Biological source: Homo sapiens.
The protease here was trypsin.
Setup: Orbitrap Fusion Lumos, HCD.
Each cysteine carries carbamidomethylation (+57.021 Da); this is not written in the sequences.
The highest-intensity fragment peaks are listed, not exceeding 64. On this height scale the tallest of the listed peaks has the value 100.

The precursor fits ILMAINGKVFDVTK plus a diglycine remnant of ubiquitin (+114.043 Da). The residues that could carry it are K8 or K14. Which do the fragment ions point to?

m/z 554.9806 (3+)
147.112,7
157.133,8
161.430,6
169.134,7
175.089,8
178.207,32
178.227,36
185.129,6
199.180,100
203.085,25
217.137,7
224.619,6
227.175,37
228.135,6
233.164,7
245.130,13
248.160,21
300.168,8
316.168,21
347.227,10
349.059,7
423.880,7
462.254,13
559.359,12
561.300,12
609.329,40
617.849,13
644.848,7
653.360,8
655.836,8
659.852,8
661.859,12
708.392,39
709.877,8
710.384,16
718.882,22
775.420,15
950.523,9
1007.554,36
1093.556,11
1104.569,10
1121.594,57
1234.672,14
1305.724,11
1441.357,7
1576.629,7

It is on K8, making the peptide ILMAINGK[+114.0429]VFDVTK. A modification at K8 accounts for y2 at 248.160, y4 at 462.254 and y6 at 708.392, whereas one at K14 does not.

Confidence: 0.99
Annotated peaks:
- 199.180: a2
- 1121.594: y9
- 609.329: y5
- 708.392: y6
- 227.175: b2
- 1007.554: y8
- 203.085: int MA
- 718.882: y12^2
- 248.160: y2
- 316.168: int LMA
- 775.420: y13^2
- 1234.672: y10
- 617.849: y10^2
- 245.130: int LM
- 462.254: y4
- 561.300: y9^2
- 1305.724: y11
- 1104.569: y9-NH3
- 347.227: y3
- 950.523: y7
- 653.360: y11^2
- 175.089: int MA-CO
- 709.877: y12-H2O^2
- 157.133: int AI-CO
- 300.168: int GK[+114.0429]
- 147.112: y1
- 217.137: int LM-CO
- 644.848: y11-NH3^2
- 185.129: int AI
- 228.135: int IN